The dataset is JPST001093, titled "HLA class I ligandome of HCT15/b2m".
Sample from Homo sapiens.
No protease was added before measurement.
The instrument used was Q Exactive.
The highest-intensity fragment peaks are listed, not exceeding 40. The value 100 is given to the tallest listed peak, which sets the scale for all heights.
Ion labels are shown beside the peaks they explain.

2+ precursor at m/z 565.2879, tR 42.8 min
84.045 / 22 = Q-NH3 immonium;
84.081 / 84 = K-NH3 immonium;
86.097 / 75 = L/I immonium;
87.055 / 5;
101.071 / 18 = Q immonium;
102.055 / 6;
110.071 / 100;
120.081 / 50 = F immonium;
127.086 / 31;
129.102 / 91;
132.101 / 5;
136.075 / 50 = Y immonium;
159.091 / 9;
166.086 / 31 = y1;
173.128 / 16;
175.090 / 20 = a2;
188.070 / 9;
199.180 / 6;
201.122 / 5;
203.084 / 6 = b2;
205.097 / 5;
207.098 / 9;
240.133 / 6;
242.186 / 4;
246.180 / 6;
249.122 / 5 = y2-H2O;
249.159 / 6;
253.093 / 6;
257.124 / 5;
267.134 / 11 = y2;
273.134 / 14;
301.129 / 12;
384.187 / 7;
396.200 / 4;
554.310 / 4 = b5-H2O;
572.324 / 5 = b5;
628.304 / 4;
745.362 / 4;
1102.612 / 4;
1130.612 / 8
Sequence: AMQKIYQTF, secure
Mods: none
Explained intensity: 49%
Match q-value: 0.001
Protein: Nucleoporin p58/p45 (NUP58, Q9BVL2)
Residues: 388-396
Taxon: Homo sapiens
Order taken from the database: A1-M2, Q3-I5, Y6-Q7